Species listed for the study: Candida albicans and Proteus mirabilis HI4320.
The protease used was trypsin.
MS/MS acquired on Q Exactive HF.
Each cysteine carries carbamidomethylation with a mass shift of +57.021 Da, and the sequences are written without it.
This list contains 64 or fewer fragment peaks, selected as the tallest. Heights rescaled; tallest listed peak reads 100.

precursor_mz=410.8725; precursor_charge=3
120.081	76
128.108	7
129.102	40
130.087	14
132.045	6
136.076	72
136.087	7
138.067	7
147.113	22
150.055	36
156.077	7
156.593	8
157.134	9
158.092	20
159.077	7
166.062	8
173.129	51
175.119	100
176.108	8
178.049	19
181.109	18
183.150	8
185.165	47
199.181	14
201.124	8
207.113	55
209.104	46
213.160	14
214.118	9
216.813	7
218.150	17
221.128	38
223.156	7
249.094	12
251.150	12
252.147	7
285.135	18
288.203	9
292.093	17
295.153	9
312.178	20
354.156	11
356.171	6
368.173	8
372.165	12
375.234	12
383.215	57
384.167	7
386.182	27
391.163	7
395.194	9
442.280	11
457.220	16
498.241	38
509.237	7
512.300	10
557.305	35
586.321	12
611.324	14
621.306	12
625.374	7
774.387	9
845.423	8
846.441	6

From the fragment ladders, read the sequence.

Precursor m/z = 410.8725, charge = 3+, neutral mass = 1229.596 Da.

Take water plus a proton (19.018) as the start and read the y series from the C-terminus:
y1 175.119: +156.101 = R
y2 312.178: +137.059 = H
y3 383.215: +71.037 = A
y4 498.241: +115.026 = D
y5 611.324: +113.083 = L/I
y6 774.387: +163.063 = Y
y7 845.423: +71.036 = A
End of the y ladder to MH+: 385.18 = a gap, left open

Reading the b ions from the N-terminus, with a proton (1.007) as the start:
b 386.182: +385.175 = a gap, left open
b 457.220: +71.038 = A

That gives <385.175>AYLDAHR; these steps do not settle the rest. Each L may be isoleucine.

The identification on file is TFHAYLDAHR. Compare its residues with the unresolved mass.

385.175 = TFH (calculated 385.175)
Its calculated mass is 1229.594 Da, and the precursor gives 1229.596.

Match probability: 99%
Peak labels:
immonium F	120.081
immonium Y	136.076
y2++	156.593
y1-NH3	158.092
y1	175.119
int(HA-CO)	181.109
int(HA)	209.104
a2	221.128
int(FH)	285.135
y2-NH3	295.153
y2	312.178
int(FHA)	356.171
b3-H2O	368.173
int(HAY)	372.165
y3	383.215
b3	386.182
b4	457.220
y4	498.241
y5	611.324
y6	774.387
y7	845.423